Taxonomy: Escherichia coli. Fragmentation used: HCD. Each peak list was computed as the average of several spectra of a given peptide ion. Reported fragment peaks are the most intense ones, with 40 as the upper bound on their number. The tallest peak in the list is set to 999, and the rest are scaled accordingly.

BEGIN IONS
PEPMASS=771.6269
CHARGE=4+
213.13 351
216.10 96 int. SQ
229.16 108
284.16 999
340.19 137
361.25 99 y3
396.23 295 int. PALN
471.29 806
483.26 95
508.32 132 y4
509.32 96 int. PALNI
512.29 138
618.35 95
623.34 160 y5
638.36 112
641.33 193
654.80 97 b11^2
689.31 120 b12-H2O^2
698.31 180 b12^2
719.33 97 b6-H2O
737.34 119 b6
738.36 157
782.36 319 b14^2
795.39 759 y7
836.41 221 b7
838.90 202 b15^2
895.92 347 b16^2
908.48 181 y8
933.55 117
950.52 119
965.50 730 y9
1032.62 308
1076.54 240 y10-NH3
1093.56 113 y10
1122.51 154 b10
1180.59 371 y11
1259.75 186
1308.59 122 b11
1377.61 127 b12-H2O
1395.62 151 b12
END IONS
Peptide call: FDHHSIVGNN[Deamidated]WSPALNISQGLGDDFTLK
Assignment confidence: 50%
Competing matches: FDHHSIVGN[Deamidated]NWSPALNISQGLGDDFTLK (45%)
Too few site-determining ions to place the modification firmly.
From protein: Ferrienterobactin receptor (fepA, P05825)
Location: 454-481